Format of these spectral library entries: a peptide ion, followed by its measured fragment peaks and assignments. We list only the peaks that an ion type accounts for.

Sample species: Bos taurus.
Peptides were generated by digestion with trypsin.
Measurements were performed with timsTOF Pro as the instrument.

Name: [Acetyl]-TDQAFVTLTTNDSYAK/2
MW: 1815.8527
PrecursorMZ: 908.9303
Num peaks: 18
244.091 4 DQ internal
315.132 6 DQA internal
369.141 6 b3-H2O
387.153 43 b3
440.179 4 b4-H2O
458.188 100 b4
605.257 80 b5
697.316 6 y6
704.324 28 b6
779.882 3 y14 2+
787.363 9 b7-H2O
798.363 18 y7
805.378 19 b7
899.411 43 y8
900.445 23 b8-H2O
1012.485 15 y9
1113.540 49 y10
1212.613 18 y11
Confidence: 99%

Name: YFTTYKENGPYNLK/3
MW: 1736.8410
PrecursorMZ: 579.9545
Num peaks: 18
283.145 8 a2
311.140 8 b2
513.232 1 b4
531.783 2 y9 2+
537.297 1 y4
634.356 2 y5
691.386 3 y6
778.897 8 y13-H2O 2+
805.418 3 y7
934.468 3 y8
1062.560 6 y9
1208.595 1 y10-NH3
1225.623 12 y10
1326.676 24 y11
1409.697 10 y12-H2O
1427.716 100 y12
1556.768 9 y13-H2O
1574.787 25 y13
Confidence: 99%